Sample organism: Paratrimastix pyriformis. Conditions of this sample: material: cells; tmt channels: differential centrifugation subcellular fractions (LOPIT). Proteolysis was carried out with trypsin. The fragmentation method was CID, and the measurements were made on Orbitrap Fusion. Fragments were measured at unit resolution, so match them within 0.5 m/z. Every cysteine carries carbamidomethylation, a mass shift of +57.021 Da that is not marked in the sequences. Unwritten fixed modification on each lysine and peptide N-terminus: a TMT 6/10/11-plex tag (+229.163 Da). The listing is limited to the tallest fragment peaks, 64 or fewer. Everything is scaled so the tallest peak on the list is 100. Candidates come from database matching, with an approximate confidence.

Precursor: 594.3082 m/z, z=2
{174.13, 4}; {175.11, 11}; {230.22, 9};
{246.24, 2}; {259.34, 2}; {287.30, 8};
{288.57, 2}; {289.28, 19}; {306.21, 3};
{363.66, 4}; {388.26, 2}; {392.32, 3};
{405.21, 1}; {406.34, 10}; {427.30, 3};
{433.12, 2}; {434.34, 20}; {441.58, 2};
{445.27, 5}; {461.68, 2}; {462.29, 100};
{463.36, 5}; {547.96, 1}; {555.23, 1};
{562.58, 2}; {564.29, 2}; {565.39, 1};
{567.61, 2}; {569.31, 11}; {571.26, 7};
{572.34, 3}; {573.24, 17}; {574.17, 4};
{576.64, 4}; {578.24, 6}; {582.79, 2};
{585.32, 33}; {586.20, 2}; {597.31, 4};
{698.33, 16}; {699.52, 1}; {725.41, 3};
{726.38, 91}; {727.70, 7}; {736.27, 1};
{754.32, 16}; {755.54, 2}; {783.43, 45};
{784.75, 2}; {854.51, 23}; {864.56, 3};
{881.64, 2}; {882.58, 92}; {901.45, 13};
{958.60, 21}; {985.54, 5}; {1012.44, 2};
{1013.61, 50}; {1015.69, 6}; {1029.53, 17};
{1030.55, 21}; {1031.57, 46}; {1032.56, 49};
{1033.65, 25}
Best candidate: GFYEGVMR
Probability: 0.99
Could also be: nothing close
Modifications: only the fixed ones
Molecular formula: C51[13C]4H83N12[15N]O14S
Theoretical neutral mass: 1186.6008 Da
Explained intensity: 65%
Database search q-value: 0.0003
Protein match: leucine--tRNA ligase (PAPYR_1880, A0ABQ8URH5)
Species: Paratrimastix pyriformis
Observed mass: 1186.602 Da
Explained peaks:
ion	m/z
y4	462.29
b6	882.58
b4	726.38
b7	1013.61
b5	783.43
p-18^2+	585.32
a6	854.51
b2	434.34
y5-18	573.24
y6	754.32
y7	901.45
y1	175.11
a3	569.31
a2	406.34
b1	287.30
y4-17	445.27
y4 isotope	463.36
a7	985.54
b3	597.31
y5-18 isotope	574.17
b6-18	864.56
y2	306.21
a1	259.34
y3-17	388.26